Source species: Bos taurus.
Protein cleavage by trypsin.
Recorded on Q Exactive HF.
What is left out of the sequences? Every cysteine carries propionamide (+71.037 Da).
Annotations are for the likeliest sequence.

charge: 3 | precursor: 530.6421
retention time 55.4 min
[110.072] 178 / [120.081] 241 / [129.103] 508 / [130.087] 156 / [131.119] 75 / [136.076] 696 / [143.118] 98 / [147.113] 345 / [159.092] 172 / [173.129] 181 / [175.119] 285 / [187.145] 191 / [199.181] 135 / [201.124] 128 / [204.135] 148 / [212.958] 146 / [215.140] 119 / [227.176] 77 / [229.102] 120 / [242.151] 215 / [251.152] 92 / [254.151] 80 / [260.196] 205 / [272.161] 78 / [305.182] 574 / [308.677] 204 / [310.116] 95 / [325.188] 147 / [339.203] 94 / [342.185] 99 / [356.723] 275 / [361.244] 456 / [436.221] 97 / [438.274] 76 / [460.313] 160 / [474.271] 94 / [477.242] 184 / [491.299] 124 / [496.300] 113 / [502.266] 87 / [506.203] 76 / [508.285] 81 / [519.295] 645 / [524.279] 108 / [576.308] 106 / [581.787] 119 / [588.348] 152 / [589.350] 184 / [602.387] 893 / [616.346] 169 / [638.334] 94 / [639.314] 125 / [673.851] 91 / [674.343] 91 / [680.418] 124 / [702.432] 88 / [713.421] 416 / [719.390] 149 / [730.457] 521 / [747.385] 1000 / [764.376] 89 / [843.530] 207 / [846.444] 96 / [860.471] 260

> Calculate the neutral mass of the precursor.
1588.904 Da, i.e. (m/z − 1.00728) × 3.

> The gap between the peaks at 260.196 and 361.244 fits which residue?
Observed 101.048, residue mass 101.048, matched to threonine (T).

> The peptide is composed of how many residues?
Number of residues: 14.

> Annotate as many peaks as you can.
ion	m/z
y1	147.113
y2	260.196
y3	361.244
y4	460.313
y6	602.387
y8	843.530
b4	519.295
b5	616.346
b5++	308.677
b6	747.385
b7	860.471
y1-H2O	129.103
y1-NH3	130.087
y7-NH3	713.421
y7-H2O++	356.723
b3-NH3	339.203
b4-NH3	502.266
a4	491.299
a5	588.348
a6	719.390
internal-VT-CO	173.129
internal-TL-CO	187.145
internal-VT	201.124
internal-TL	215.140
internal-PM	229.102
internal-LQ	242.151
internal-AVT-H2O	254.151
internal-AVT	272.161
internal-PML	342.185
internal-NYPM	506.203
imm(Y)	136.076

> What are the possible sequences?
#1 KINYPMLQAAVTLK (99%)

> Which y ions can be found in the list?
y1, y2, y3, y4, y6 and y8.

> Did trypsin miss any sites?
The sequence shows 1: after K1.